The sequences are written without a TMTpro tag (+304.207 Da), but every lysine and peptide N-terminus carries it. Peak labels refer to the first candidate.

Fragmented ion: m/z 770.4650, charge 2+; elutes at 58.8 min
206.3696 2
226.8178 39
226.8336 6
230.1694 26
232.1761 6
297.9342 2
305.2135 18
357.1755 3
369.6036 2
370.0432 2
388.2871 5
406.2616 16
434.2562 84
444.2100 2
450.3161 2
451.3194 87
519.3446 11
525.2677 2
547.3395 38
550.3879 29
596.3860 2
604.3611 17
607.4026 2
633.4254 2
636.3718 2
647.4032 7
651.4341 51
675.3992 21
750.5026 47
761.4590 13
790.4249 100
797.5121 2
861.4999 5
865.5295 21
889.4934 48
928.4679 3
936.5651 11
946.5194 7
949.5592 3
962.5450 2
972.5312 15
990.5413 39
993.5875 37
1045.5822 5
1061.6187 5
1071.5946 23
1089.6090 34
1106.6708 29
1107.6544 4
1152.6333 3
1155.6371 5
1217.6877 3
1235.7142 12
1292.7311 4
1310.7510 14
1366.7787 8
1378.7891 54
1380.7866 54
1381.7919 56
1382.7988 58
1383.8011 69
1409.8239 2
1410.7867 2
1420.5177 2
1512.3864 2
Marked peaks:
ion	m/z
y1 +K	451.3194
y2 +V	550.3879
y3 +T	651.4341
y4 +V	750.5026
y5 +D	865.5295
y6 +A	936.5651
y7 +G	993.5875
y8 +I	1106.6708
b1 +E	434.2562
b2 +I	547.3395
b3 +G	604.3611
b4 +A	675.3992
b5 +D	790.4249
b6 +V	889.4934
b7 +T	990.5413
b8 +V	1089.6090
y3-18	633.4254
b7-18	972.5312
b8-18	1071.5946
a1	406.2616
a2	519.3446
a4	647.4032
a6	861.4999
a7	962.5450
a8	1061.6187
parent-18(2+)	761.4590
internal IGAD	357.1755
cleaved tag	305.2135
First choice: EIGADVTVK
Match confidence: 0.99
Elemental formula: C56[13C]14H120N12[15N]4O21; Monoisotopic mass: 1538.9165 Da; Explained intensity: 63%; Backbone bonds with an ion: 8 of 8; Measured neutral mass: 1538.915 Da; Residues whose order the peaks leave open: none

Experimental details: Sample organism: Bdellovibrio bacteriovorus HD100. Sample conditions: strain: HD100 and K-12 MG1655; material: cell pellet; genotype: wild type; medium: Ca/HEPES buffer. The protease used was trypsin. Instrument: Orbitrap Fusion Lumos.